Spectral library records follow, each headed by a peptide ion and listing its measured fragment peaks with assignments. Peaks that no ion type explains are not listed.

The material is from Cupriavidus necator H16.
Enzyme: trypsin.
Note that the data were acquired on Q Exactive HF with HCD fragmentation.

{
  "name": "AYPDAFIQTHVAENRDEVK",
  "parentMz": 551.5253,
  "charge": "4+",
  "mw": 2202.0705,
  "peaks": {"159.077": [69, "int. DA-CO"], "185.092": [232, "int. PD-CO"], "187.071": [79, "int. DA"], "191.117": [66, "int. AF-CO"], "207.113": [999, "a2"], "213.087": [388, "int. PD"], "219.113": [56, "int. AF"], "235.108": [175, "b2"], "246.181": [201, "y2"], "284.124": [238, "int. PDA"], "334.140": [95, "int. DAF"], "380.701": [95, "y6 2+"], "431.193": [107, "int. PDAF"], "493.000": [395, "y17 4+"], "493.251": [400, "y17 4+ isotope"], "513.602": [63, "y13 3+"], "530.275": [118, "y9 2+"], "544.275": [58, "int. PDAFI"], "562.625": [82, "y14 3+"], "586.304": [68, "y15 3+"], "598.805": [151, "y10 2+"], "624.645": [46, "y16 3+"], "624.981": [99, "y16 3+ isotope"], "646.350": [51, "y5"], "649.329": [162, "y11 2+"], "656.997": [221, "y17 3+"], "704.353": [122, "y12-H2O 2+"], "704.846": [189, "y12-NH3 2+"], "713.358": [297, "y12 2+"], "761.394": [48, "y13-NH3 2+"], "769.900": [394, "y13 2+"], "843.433": [278, "y14 2+"], "878.953": [320, "y15 2+"], "889.438": [67, "y7"], "936.466": [290, "y16 2+"], "960.474": [222, "y8"], "1059.544": [116, "y9"]}
}
ID confidence: secure, 99%

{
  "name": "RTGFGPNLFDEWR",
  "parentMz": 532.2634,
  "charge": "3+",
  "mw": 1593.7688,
  "peaks": {"120.081": [999, "imm(F)"], "158.092": [67, "b3 2+"], "159.092": [125, "imm(W)"], "175.119": [243, "y1"], "212.103": [140, "int. PN"], "269.125": [63, "int. GPN"], "344.171": [49, "y2-NH3"], "361.198": [319, "y2"], "365.685": [46, "b7 2+"], "422.228": [122, "b8 2+"], "434.251": [56, "a4"], "462.246": [188, "b4"], "490.241": [257, "y3"], "519.268": [708, "b5"], "605.268": [717, "y4"], "702.369": [93, "a7"], "730.360": [658, "b7"], "752.336": [639, "y5"], "815.454": [164, "a8"], "826.426": [53, "b8-NH3"], "843.448": [159, "b8"], "865.421": [128, "y6"], "979.463": [63, "y7"]}
}
ID confidence: secure, 99%

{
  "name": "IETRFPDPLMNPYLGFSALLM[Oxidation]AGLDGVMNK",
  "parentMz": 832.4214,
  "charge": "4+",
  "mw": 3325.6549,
  "peaks": {"233.128": [253, "int. PY-CO"], "243.134": [130, "b2"], "246.091": [129, "int. MN"], "261.124": [345, "int. PY"], "261.156": [372, "y2"], "374.208": [185, "int. PYL"], "375.167": [172, "y3-NH3"], "392.196": [465, "y3"], "431.228": [107, "int. PYLG"], "456.227": [101, "int. PLMN"], "478.746": [276, "b8 2+"], "488.251": [94, "int. NPYL"], "526.246": [131, "y10 2+"], "535.288": [329, "b9 2+"], "548.286": [520, "y5"], "600.806": [154, "b10 2+"], "657.830": [326, "b11 2+"], "663.313": [481, "y6"], "706.356": [152, "b12 2+"], "776.398": [246, "y7"], "779.372": [142, "b13-NH3 2+"], "787.887": [223, "b13 2+"], "844.428": [172, "b14 2+"], "859.431": [885, "b7"], "872.941": [186, "b15 2+"], "904.455": [999, "y9"], "946.471": [133, "b16 2+"], "956.484": [258, "b8"], "980.984": [91, "b17-H2O 2+"], "981.482": [147, "b17-NH3 2+"], "987.492": [313, "y10-CH4SO"], "1007.013": [119, "y19 2+"], "1007.513": [188, "y19 2+ isotope"], "1016.500": [123, "b18-H2O 2+"], "1017.004": [234, "b18-NH3 2+"], "1025.509": [127, "b18 2+"], "1051.490": [873, "y10"], "1069.569": [598, "b9"], "1073.542": [98, "b19-NH3 2+"], "1082.051": [137, "b19 2+"], "1100.575": [149, "y11-CH4SO"], "1164.575": [450, "y11"], "1200.610": [431, "b10"], "1277.658": [145, "y12"], "1314.652": [732, "b11"], "1435.728": [135, "y14"], "1639.820": [106, "y16"], "1640.819": [133, "y16 isotope"]}
}
ID confidence: secure, 99%